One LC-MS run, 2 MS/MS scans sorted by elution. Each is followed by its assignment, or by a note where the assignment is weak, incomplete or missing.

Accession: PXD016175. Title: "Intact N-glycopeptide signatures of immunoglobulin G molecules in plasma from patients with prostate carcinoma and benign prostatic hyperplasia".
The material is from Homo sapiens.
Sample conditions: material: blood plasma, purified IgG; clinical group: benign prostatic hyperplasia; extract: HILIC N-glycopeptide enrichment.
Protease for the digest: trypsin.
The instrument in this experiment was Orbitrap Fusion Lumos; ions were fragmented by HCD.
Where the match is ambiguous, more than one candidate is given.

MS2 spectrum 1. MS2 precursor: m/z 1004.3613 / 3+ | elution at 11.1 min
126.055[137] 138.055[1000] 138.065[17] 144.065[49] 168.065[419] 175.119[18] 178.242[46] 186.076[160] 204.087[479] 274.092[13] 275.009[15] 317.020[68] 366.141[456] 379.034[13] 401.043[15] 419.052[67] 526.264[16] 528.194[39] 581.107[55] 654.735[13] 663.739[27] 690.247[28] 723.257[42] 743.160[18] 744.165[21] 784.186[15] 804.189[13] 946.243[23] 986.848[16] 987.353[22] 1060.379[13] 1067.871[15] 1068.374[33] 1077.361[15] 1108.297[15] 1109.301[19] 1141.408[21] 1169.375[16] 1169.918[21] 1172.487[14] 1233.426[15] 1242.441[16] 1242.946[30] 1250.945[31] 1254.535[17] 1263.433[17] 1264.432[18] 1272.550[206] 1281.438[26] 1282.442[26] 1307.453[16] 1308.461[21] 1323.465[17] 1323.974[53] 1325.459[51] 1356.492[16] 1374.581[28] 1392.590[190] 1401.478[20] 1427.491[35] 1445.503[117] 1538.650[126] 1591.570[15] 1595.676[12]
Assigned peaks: no ion series assigned
Candidates: none found

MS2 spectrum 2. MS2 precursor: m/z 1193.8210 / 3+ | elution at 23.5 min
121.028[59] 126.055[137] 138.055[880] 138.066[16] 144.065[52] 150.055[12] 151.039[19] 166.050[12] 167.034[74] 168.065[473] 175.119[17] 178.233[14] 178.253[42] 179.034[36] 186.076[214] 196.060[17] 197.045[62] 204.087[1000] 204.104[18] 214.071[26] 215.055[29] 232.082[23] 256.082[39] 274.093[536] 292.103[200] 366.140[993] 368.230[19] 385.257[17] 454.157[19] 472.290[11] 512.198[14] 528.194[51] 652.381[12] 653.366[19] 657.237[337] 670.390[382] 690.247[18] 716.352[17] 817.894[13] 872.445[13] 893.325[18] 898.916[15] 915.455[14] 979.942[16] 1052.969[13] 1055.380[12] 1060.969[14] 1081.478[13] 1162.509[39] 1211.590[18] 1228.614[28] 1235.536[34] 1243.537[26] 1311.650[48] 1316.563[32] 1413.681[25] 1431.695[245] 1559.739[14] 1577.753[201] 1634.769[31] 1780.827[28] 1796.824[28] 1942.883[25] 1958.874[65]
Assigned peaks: 175.119 (y1 +R), 385.257 (y3 +PL), 472.290 (y4 +S), 670.390 (y6 +PT), 872.445 (y8 +SD), 368.230 (y3-NH3), 652.381 (y6-H2O), 653.366 (y6-NH3), 138.055 (HexNAc fragment oxonium), 144.065 (HexNAc fragment oxonium), 168.065 (HexNAc-2H2O oxonium), 186.076 (HexNAc-H2O oxonium), 204.087 (HexNAc oxonium), 274.093 (NeuAc-H2O oxonium), 292.103 (NeuAc oxonium), 366.140 (HexHexNAc oxonium), 512.198 (HexHexNAcFuc oxonium), 528.194 (Hex2HexNAc oxonium), 657.237 (HexHexNAcNeuAc oxonium), 716.352 (Y1^2), 817.894 (Y2^2), 898.916 (Y3^2), 979.942 (Y4^2), 1060.969 (Y5^2), 1228.614 (Y0), 1431.695 (Y1), 1577.753 (Y1+Fuc), 1634.769 (Y2), 1780.827 (Y2+Fuc), 1796.824 (Y3), 1958.874 (Y4)
Candidates:
1. EN[Glycan:HexNAc4Hex5Fuc1NeuAc2]ISDPTSPLR	90%